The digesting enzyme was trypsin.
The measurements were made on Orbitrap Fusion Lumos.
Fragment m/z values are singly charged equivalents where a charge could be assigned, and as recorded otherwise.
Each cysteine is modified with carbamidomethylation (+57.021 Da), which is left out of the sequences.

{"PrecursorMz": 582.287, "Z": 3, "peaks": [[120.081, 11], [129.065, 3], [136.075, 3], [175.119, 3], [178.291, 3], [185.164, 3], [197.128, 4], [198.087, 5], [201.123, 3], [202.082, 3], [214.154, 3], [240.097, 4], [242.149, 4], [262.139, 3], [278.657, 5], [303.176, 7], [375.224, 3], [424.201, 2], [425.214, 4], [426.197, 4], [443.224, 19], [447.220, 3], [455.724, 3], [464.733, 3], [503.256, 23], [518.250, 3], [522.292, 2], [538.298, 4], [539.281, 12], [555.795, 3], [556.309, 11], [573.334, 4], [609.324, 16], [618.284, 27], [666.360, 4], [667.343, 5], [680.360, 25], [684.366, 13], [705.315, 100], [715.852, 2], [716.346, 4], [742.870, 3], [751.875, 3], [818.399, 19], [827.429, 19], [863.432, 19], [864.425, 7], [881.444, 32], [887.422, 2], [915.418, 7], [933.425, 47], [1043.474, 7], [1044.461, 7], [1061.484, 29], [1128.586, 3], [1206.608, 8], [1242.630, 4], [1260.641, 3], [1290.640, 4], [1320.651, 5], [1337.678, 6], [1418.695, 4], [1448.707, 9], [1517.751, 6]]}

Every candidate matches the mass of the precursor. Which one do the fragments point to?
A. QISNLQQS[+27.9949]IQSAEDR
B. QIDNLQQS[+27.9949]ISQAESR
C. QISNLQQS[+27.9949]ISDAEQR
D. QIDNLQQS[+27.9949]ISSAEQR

Candidate C, QISNLQQS[+27.9949]ISDAEQR. b and y ions with a match: 9 for A, 2 for B, 12 for C and 4 for D.

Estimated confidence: 90%
Marked peaks:
  175.119 y1
  303.176 y2
  503.256 y4
  618.284 y5
  705.315 y6
  818.399 y7
  933.425 y8
  1061.484 y9
  242.149 b2
  443.224 b4
  556.309 b5
  684.366 b6
  915.418 y8-18
  1043.474 y9-18
  1044.461 y9-17
  425.214 b4-18
  426.197 b4-17
  538.298 b5-18
  539.281 b5-17
  666.360 b6-18
  667.343 b6-17
  214.154 a2
  201.123 int IS
  202.082 int SN